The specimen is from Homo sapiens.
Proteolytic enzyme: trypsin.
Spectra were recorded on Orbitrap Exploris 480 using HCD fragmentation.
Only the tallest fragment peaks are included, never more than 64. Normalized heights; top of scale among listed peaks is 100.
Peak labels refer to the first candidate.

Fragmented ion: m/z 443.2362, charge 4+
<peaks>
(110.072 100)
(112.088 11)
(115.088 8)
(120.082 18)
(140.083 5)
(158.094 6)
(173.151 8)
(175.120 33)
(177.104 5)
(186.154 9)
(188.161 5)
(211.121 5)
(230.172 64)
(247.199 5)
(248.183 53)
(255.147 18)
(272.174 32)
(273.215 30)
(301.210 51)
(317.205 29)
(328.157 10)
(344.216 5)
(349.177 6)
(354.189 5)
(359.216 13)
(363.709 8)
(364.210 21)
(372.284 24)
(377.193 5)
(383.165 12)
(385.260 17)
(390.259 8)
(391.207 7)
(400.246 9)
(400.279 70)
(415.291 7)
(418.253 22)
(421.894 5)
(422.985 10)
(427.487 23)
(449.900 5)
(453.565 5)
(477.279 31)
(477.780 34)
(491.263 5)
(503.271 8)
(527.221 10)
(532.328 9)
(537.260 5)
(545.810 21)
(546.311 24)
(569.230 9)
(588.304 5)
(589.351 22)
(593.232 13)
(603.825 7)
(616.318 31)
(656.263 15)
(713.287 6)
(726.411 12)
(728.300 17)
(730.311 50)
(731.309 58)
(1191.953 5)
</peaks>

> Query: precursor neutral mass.
1768.916 Da, found by subtracting 1.00728 from the m/z and multiplying the difference by 4.

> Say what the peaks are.
175.120: y1
272.174: y2
385.260: y3
532.328: y4
589.351: y5
726.411: y6
363.709: y6(2+)
477.279: y8(2+)
545.810: y9(2+)
364.210: y9(3+)
317.205: b1
418.253: b2
158.094: y1-NH3
255.147: y2-NH3
400.246: b2-H2O
616.318: b4-CH4SO
390.259: a2
110.072: imm. H
112.088: imm. R-NH3
120.082: imm. F
230.172: whole tag
477.780: y8(2+) 13C
546.311: y9(2+) 13C

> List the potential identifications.
[+229.1629]-STM[+15.9949]DHARHGFLPR (prob. 99%)

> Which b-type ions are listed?
b1 and b2.

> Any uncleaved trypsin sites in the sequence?
1 missed, following R7.